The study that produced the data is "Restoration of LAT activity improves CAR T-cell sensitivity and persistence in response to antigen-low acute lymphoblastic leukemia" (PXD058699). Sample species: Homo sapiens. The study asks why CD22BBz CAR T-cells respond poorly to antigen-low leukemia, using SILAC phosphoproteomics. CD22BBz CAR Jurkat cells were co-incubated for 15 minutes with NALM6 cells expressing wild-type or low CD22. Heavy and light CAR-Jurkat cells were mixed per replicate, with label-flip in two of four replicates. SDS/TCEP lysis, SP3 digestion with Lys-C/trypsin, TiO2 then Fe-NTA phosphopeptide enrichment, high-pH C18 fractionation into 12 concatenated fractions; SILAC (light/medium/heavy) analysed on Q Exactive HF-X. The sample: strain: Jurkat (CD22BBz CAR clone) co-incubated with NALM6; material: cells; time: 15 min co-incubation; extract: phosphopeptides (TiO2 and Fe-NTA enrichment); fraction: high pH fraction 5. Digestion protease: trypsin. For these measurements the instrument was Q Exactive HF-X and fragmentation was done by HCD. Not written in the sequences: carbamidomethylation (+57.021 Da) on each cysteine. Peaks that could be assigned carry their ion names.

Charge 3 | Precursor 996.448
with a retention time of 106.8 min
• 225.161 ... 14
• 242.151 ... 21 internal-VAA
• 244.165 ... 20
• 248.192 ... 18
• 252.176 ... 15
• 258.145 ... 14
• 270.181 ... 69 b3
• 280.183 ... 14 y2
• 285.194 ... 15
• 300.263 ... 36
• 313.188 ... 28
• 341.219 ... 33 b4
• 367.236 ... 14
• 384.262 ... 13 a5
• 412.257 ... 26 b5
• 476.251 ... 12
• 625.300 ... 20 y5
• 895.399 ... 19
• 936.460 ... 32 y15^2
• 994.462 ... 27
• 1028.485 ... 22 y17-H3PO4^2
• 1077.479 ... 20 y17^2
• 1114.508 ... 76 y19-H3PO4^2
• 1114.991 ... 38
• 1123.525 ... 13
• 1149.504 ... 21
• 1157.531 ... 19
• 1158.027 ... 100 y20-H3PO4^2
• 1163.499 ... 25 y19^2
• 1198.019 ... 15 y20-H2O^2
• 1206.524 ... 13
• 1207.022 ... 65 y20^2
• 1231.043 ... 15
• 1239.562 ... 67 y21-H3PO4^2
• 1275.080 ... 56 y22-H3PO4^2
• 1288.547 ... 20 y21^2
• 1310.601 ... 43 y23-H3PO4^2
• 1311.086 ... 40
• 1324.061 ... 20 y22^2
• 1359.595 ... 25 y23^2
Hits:
1. GLVAAYSGDS(ph)DNEEELVER(+6)LESEEEK(+4) | strong
Formula: C114[13C]6H186[2H]4N31O55P
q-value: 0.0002
Protein match: RNA-binding protein 5 (RBM5, P52756)
Neutral mass: 2986.322 Da
Order not fixed by the main ion series: G1-V3, G8-D9, S10-D11, N12-E21, S22-E24, E25-K26